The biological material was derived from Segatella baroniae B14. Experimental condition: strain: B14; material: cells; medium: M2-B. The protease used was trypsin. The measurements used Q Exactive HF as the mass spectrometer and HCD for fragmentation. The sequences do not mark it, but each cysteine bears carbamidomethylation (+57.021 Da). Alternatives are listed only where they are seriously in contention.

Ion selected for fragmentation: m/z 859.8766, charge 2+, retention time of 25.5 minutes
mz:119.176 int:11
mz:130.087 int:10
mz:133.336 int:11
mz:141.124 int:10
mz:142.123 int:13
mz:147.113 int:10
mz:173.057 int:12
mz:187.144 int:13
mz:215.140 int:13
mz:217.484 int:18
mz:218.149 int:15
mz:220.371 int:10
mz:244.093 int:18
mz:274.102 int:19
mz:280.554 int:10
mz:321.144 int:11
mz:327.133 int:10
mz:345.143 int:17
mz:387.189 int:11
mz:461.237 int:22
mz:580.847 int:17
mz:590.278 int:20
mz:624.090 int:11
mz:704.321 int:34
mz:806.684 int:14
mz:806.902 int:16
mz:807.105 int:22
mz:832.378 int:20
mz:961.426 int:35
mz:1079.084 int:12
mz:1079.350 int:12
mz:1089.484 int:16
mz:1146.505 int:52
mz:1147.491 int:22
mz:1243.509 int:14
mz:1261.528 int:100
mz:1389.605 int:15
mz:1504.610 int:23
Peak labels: 147.113 (y1 +K), 218.149 (y2 +A), 461.237 (y4 +NE), 590.278 (y5 +E), 704.321 (y6 +N), 832.378 (y7 +Q), 961.426 (y8 +E), 1089.484 (y9 +Q), 1146.505 (y10 +G), 1261.528 (y11 +N(deam)), 1389.605 (y13 +GA), 1504.610 (y14 +D), 215.140 (b2 +LT), 387.189 (b4 +DG), 130.087 (y1-NH3), 1243.509 (y11-H2O), 187.144 (a2), 173.057 (int. DG), 244.093 (int. NE), 274.102 (int. TDG), 345.143 (int. TDGA)
Hits:
#1 LTDGAN(deam)GQEQNENEAK | near certain, 98%
Monoisotopic mass: 1717.7391 Da; Matched intensity: 68%; Backbone bonds with an ion: 13 of 15; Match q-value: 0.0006; Protein: Putative lipoprotein (PBR_0910, D8DVB0); Protein positions: 238-253; Organism: Segatella baroniae; Measured neutral mass: 1717.739 Da; Order not fixed by the main ion series: L1-T2, N13-E14